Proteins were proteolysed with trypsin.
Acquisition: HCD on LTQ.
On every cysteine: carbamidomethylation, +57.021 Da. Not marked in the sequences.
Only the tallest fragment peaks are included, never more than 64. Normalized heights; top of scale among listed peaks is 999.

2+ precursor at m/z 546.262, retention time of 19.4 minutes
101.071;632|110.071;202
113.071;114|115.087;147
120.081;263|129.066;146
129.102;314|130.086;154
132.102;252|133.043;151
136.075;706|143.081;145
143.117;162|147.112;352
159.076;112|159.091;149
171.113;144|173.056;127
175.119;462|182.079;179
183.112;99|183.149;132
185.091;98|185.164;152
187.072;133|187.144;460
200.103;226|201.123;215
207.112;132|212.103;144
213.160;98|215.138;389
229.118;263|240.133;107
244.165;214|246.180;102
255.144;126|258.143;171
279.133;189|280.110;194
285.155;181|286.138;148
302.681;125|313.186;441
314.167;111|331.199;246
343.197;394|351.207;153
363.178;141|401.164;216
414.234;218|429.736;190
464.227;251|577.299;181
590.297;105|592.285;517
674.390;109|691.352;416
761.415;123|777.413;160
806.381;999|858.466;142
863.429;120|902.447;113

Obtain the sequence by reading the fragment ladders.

At charge 2+, a precursor m/z of 546.262 gives a neutral mass of 1090.509 Da.

Start at 19.018 (water plus a proton) and follow the y series from the C-terminus:
y1 175.119: +156.101 = R
y3 363.178: +188.059 = perhaps G + M (order unknown)
y4 464.227: +101.049 = T
y5 592.285: +128.058 = Q
y6 691.352: +99.067 = V
y7 806.381: +115.029 = D
Gap from the last y ion to MH+: 285.14 = perhaps E + R, or V + W (order unknown)

The b series is read from the N-terminus and starts from a proton (1.007):
b2 173.056: +172.049 = perhaps D + G (order unknown)
b3 286.138: +113.082 = L/I
b4 401.164: +115.026 = D

Together the steps give [gap 172.049]LDVQT[gap 188.059]R, with each open stretch written as its mass. Mass does not tell L from I, so L stands for either.

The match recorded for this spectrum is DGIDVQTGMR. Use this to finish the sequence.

The gap of 172.049 is DG, calculated 172.048.
The gap of 188.059 is GM, calculated 188.062.
Peptide mass: 1090.508 Da (calculated).

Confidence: 0.99
Matched peaks: 101.071 imm(Q) | 173.056 b2 | 175.119 y1 | 258.143 a3 | 286.138 b3 | 363.178 y3 | 401.164 b4 | 464.227 y4 | 592.285 y5 | 691.352 y6 | 806.381 y7